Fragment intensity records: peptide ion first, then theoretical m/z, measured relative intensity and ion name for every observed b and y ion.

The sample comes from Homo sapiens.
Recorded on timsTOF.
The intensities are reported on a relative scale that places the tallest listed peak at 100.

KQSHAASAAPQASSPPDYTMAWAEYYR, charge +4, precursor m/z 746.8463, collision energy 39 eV
Masse 355.683 Int. 100 <b7(2+)>
Masse 391.201 Int. 88 <b8(2+)>
Masse 501.246 Int. 24 <y3>
Masse 552.289 Int. 40 <b5>
Masse 574.794 Int. 73 <b12(2+)>
Masse 618.310 Int. 70 <b13(2+)>
Masse 630.288 Int. 40 <y4>
Masse 701.325 Int. 71 <y5>
Masse 710.358 Int. 8 <b7>
Masse 831.867 Int. 100 <y13(2+)>
Masse 852.432 Int. 55 <b9>
Masse 887.405 Int. 51 <y6>
Masse 948.448 Int. 8 <b19(2+)>
Masse 949.485 Int. 38 <b10>
Masse 958.442 Int. 79 <y7>

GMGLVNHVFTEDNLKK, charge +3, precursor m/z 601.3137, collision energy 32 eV
Masse 275.208 Int. 17 <y2>
Masse 359.175 Int. 23 <b4>
Masse 388.292 Int. 42 <y3>
Masse 458.243 Int. 10 <b5>
Masse 502.335 Int. 5 <y4>
Masse 615.828 Int. 54 <y10(2+)>
Masse 617.362 Int. 29 <y5>
Masse 672.849 Int. 34 <y11(2+)>
Masse 709.345 Int. 27 <b7>
Masse 722.383 Int. 58 <y12(2+)>
Masse 746.404 Int. 22 <y6>
Masse 778.925 Int. 52 <y13(2+)>
Masse 807.436 Int. 100 <y14(2+)>
Masse 808.413 Int. 37 <b8>
Masse 847.452 Int. 26 <y7>
Masse 955.482 Int. 20 <b9>
Masse 994.520 Int. 35 <y8>
Masse 1056.530 Int. 9 <b10>
Masse 1093.589 Int. 35 <y9>

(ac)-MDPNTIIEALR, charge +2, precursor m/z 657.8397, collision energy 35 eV
Masse 289.085 Int. 16 <b2>
Masse 359.240 Int. 33 <y3>
Masse 488.283 Int. 23 <y4>
Masse 500.181 Int. 16 <b4>
Masse 601.229 Int. 41 <b5>
Masse 601.367 Int. 100 <y5>
Masse 714.313 Int. 7 <b6>
Masse 714.451 Int. 35 <y6>
Masse 815.499 Int. 48 <y7>
Masse 929.541 Int. 27 <y8>
Masse 1026.594 Int. 10 <y9>
Masse 1141.621 Int. 8 <y10>

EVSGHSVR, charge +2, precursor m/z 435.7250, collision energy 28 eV
Masse 316.150 Int. 32 <b3>
Masse 361.219 Int. 85 <y3>
Masse 498.278 Int. 100 <y4>
Masse 555.300 Int. 71 <y5>
Masse 642.332 Int. 78 <y6>
Masse 696.331 Int. 22 <b7>
Masse 741.400 Int. 41 <y7>

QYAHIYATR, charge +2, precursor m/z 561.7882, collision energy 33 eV
Masse 276.167 Int. 42 <y2>
Masse 347.204 Int. 19 <y3>
Masse 363.166 Int. 38 <b3>
Masse 500.225 Int. 65 <b4>
Masse 510.267 Int. 39 <y4>
Masse 623.351 Int. 100 <y5>
Masse 760.410 Int. 81 <y6>
Masse 776.373 Int. 5 <b6>
Masse 831.447 Int. 61 <y7>
Masse 847.410 Int. 17 <b7>
Masse 994.510 Int. 19 <y8>

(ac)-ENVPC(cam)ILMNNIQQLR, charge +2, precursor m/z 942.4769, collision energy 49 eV
Masse 642.255 Int. 62 <b5>
Masse 755.339 Int. 100 <b6>
Masse 868.423 Int. 39 <b7>
Masse 1016.531 Int. 80 <y8>
Masse 1129.615 Int. 48 <y9>
Masse 1242.699 Int. 9 <y10>

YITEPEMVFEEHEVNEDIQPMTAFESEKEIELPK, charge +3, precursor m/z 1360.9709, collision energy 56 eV
Masse 244.166 Int. 82 <y2>
Masse 357.250 Int. 78 <y3>
Masse 507.245 Int. 32 <b4>
Masse 733.340 Int. 100 <b6>
Masse 874.942 Int. 91 <y15(2+)>
Masse 1102.988 Int. 50 <b18(2+)>
Masse 1167.018 Int. 50 <b19(2+)>
Masse 1348.699 Int. 63 <y11>
Masse 1367.107 Int. 75 <b23(2+)>

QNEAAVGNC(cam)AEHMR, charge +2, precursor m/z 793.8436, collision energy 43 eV
Masse 306.159 Int. 40 <y2>
Masse 372.151 Int. 40 <b3>
Masse 443.188 Int. 94 <b4>
Masse 443.218 Int. 33 <y3>
Masse 514.226 Int. 22 <b5>
Masse 572.261 Int. 67 <y4>
Masse 613.294 Int. 70 <b6>
Masse 643.298 Int. 12 <y5>
Masse 803.329 Int. 44 <y6>
Masse 917.372 Int. 54 <y7>
Masse 974.393 Int. 100 <y8>
Masse 1015.426 Int. 28 <b10>
Masse 1073.462 Int. 37 <y9>
Masse 1144.469 Int. 35 <b11>
Masse 1144.499 Int. 53 <y10>
Masse 1215.536 Int. 25 <y11>
Masse 1344.578 Int. 79 <y12>
Masse 1412.568 Int. 42 <b13>
Masse 1458.621 Int. 15 <y13>

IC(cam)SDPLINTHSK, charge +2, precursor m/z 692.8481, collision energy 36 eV
Masse 274.122 Int. 95 <b2>
Masse 371.204 Int. 53 <y3>
Masse 472.251 Int. 24 <y4>
Masse 476.181 Int. 100 <b4>
Masse 586.294 Int. 54 <y5>
Masse 686.318 Int. 56 <b6>
Masse 699.378 Int. 14 <y6>
Masse 812.462 Int. 100 <y7>
Masse 909.515 Int. 7 <y8>
Masse 1024.542 Int. 40 <y9>
Masse 1111.574 Int. 29 <y10>
Masse 1271.605 Int. 40 <y11>